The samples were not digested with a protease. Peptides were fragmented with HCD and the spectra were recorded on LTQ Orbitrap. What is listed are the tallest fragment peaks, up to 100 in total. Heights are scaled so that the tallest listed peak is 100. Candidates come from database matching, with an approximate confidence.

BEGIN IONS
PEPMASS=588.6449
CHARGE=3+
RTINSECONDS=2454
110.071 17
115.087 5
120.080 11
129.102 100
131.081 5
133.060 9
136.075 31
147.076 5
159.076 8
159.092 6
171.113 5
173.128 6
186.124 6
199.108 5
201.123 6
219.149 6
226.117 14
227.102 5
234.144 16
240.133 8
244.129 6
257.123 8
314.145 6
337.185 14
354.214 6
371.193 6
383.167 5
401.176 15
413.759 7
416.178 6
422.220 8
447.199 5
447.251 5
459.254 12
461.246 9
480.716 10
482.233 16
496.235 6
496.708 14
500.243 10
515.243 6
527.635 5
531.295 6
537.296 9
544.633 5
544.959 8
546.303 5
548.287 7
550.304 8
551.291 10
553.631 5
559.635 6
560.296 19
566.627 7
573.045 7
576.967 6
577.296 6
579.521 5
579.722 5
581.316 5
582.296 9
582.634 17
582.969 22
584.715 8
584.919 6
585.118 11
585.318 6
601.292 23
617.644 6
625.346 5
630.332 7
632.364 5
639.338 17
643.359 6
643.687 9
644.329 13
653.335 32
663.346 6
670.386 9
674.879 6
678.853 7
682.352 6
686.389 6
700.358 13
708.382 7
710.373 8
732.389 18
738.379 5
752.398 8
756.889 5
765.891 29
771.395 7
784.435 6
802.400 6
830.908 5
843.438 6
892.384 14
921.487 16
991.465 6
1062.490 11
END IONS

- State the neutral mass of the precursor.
  (m/z − 1.00728) × 3 = 1762.913 Da.

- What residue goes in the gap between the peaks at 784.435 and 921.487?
  Observed 137.052, residue mass 137.059, matched to histidine (H).

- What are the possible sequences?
  DGKDVLRHPTWPQKS - confident

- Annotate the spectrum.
  imm H (110.071), imm W (159.092), y2 (234.144), int(PQK) (354.214), b4 (416.178), y7^2 (422.220), y4 (459.254), b8^2 (461.246), y8-NH3^2 (482.233), b5 (515.243), y13^3 (531.295), b10-H2O^2 (551.291), b10^2 (560.296), prec-H2O^3 (582.634), prec-NH3^3 (582.969), y10^2 (625.346), b11-H2O^2 (644.329), b11^2 (653.335), y11^2 (674.879), y12^2 (732.389), b13-H2O^2 (756.889), b13^2 (765.891), b7 (784.435), y7 (843.438), b8 (921.487)
Probably mixed in: TGENYRGNVAVTVSGHT/3 at m/z 587.96, with b2 (159.076), y2 (257.123), y3 (314.145), y4 (401.176), y5 (500.243), y6 (601.292), y7 (700.358), y8 (771.395), b8 (892.384), b10 (1062.490)